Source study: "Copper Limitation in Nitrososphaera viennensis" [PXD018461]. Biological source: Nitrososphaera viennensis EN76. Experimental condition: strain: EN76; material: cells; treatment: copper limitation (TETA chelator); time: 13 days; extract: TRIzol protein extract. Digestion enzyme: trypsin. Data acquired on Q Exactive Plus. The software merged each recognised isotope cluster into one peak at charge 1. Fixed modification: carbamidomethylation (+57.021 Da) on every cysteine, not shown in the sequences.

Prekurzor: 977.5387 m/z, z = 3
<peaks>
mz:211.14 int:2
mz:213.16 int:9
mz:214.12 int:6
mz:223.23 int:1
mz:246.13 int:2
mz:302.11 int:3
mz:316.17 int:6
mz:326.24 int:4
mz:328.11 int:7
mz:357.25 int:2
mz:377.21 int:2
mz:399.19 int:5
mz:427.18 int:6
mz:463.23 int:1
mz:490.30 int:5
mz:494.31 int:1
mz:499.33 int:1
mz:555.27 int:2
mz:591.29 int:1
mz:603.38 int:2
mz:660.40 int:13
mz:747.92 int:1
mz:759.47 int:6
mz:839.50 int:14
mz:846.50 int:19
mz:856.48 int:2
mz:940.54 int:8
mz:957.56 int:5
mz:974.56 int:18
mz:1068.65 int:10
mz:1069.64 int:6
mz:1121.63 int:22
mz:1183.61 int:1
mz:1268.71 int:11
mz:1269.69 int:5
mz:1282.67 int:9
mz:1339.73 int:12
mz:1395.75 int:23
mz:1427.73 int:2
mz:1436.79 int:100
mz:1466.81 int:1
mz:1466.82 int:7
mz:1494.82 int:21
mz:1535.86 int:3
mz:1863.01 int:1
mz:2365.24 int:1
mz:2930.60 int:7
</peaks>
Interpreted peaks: 377.21 (y3); 490.30 (y4); 603.38 (y5); 660.40 (y6); 759.47 (y7); 846.50 (y8); 974.56 (y9); 1121.63 (y10); 1268.71 (y11); 1339.73 (y12); 1436.79 (y13); 1535.86 (y14); 213.16 (b2); 326.24 (b3); 839.50 (b7); 940.54 (b8); 1068.65 (b9); 1395.75 (b12); 1494.82 (b13); 747.92 (b13 2+); 1466.82 (a13); 2930.60 (prec); 316.17 (PAF internal); 328.11 (PDD internal); 427.18 (PDDV internal); 463.23 (PAFF internal); 591.29 (PAFFQ internal)
Proposed peptide: VILIREDTKPDDVPAFFQSVGILTTR
Probability correct: 0.99
Other possibilities: n/a
Modifications: none
Molecular formula: C133H216N34O40
Precursor error: +1.0 ppm
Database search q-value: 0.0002
Precursor neutral mass: 2929.594 Da
Order not fixed by the main ion series: V1-I2, I4-D7, P10-D12, T24-R26